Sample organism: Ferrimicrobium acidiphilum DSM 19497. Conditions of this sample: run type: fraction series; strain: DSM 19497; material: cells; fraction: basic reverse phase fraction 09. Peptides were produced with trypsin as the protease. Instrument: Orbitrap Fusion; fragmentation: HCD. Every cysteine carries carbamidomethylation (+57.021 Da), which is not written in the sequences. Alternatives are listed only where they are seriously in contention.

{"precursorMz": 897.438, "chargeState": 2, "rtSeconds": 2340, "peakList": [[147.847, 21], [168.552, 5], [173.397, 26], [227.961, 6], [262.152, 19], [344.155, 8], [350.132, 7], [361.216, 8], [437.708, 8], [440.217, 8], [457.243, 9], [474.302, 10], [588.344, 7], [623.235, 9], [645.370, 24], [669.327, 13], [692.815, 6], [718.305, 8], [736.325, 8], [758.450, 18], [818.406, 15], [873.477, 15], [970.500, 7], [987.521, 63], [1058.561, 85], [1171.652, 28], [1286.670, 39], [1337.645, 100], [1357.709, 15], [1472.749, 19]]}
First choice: ASYN(+0.98)ADLANDLGNLVSR, probability 0.98
PTMs: deamidation on N4 | Molecular formula: C75H120N22O29 | Theoretical neutral mass: 1792.8592 Da | Backbone bonds with an ion: 14 of 16 | Protein: Methionine--tRNA ligase (metG, A0A0D8FYT4) | Species: Ferrimicrobium acidiphilum
Annotated peaks:
* 262.152 = y2
* 361.216 = y3
* 474.302 = y4
* 588.344 = y5
* 623.235 = b6
* 645.370 = y6
* 718.305 = b7-H2O
* 736.325 = b7
* 758.450 = y7
* 818.406 = y15++
* 873.477 = y8
* 970.500 = y9-NH3
* 987.521 = y9
* 1058.561 = y10
* 1171.652 = y11
* 1286.670 = y12
* 1357.709 = y13
* 1472.749 = y14